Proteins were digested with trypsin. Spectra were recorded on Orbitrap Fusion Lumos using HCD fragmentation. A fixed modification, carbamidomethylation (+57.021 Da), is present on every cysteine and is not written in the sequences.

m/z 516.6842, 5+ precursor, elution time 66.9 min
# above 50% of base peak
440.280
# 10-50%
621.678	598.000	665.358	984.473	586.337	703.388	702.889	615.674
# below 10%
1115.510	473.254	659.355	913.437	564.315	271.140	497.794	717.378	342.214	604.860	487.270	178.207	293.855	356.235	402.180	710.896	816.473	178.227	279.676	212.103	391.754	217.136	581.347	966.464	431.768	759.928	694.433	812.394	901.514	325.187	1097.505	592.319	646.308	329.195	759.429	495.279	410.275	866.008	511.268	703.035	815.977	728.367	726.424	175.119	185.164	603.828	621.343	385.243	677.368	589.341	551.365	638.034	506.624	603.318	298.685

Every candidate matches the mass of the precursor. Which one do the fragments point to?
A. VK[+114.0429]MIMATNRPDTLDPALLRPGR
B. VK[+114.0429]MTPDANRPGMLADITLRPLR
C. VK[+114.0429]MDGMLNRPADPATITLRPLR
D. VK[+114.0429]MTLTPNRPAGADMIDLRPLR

A, peptide VK[+114.0429]MIMATNRPDTLDPALLRPGR.

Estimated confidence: 0.99
Peak identities: 175.12 = y1, 329.20 = y3, 356.24 = y6²⁺, 391.75 = y7²⁺, 440.28 = y8²⁺, 293.86 = y8³⁺, 497.79 = y9²⁺, 604.86 = y11²⁺, 710.90 = y13²⁺, 564.32 = y15³⁺, 598.00 = y16³⁺, 621.68 = y17³⁺, 665.36 = y18³⁺, 342.21 = b2, 473.25 = b3, 586.34 = b4, 717.38 = b5, 581.35 = y5-NH3, 694.43 = y6-NH3, 431.77 = y8-NH3²⁺, 325.19 = b2-NH3, 487.27 = int. K[+114.0429]MI, 551.37 = int. PALLR